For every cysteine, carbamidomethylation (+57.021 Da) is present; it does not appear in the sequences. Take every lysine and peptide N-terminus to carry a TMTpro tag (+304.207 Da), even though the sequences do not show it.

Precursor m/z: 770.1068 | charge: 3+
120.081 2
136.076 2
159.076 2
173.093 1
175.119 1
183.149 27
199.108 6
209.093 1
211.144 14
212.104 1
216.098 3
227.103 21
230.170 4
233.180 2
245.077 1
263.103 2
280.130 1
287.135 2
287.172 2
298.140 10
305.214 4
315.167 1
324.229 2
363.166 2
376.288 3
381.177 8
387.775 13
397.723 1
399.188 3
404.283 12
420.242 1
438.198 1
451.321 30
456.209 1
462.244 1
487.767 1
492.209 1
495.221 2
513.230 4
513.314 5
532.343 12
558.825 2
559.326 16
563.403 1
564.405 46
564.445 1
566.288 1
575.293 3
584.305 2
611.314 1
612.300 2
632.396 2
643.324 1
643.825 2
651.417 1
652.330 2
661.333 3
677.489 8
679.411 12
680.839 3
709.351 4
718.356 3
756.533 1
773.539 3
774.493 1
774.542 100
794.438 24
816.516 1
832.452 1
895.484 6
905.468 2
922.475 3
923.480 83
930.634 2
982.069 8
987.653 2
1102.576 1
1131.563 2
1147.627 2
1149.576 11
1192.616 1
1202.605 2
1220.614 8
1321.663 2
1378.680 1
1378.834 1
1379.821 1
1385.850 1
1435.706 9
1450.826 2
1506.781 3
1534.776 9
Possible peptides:
1. VQFDEPEATGGVPILK (99%)
Formula: C93[13C]14H172N20[15N]4O31 | Error: +0.6 ppm | Intensity explained: 82% | Bonds covered: 14 of 15 | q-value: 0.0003 | Protein: Neural cell adhesion molecule 1 (Ncam1, P13595) | Protein positions: 518-533 | Organism: Mus musculus | Precursor neutral mass: 2307.299 Da | Residues the ladder does not order: P6-E7
Identified fragments:
ion	m/z
imm. F	120.081
TG internal	159.076
AT internal	173.093
PI-CO internal	183.149
EP-CO internal	199.108
EP-H2O internal	209.093
PI internal	211.144
TGG internal	216.098
EP internal	227.103
DE internal	245.077
FD internal	263.103
PEA-H2O internal	280.130
ATGG internal	287.135
PEA internal	298.140
tag ion	305.214
TGGV internal	315.167
PIL internal	324.229
a1	376.288
y4++	387.775
PEAT internal	399.188
b1	404.283
y1	451.321
PEATG internal	456.209
PEATGG internal	513.230
b2	532.343
y2	564.405
a3	651.417
y3	677.489
b3	679.411
y4-H2O	756.533
y4	774.542
b4	794.438
a5	895.484
b5-H2O	905.468
b5	923.480
y6	930.634
y7	987.653
b7-H2O	1131.563
b7	1149.576
a8	1192.616
b8-H2O	1202.605
b8	1220.614
b9	1321.663
b10	1378.680
b11	1435.706
a12	1506.781
b12	1534.776

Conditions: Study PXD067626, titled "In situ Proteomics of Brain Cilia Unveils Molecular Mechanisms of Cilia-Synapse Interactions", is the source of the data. Organism: Mus musculus. Experimental condition: extract: streptavidin-enriched biotinylated proteins; fraction: fraction 6. Proteins were subjected to digestion with trypsin. Frag. method: HCD.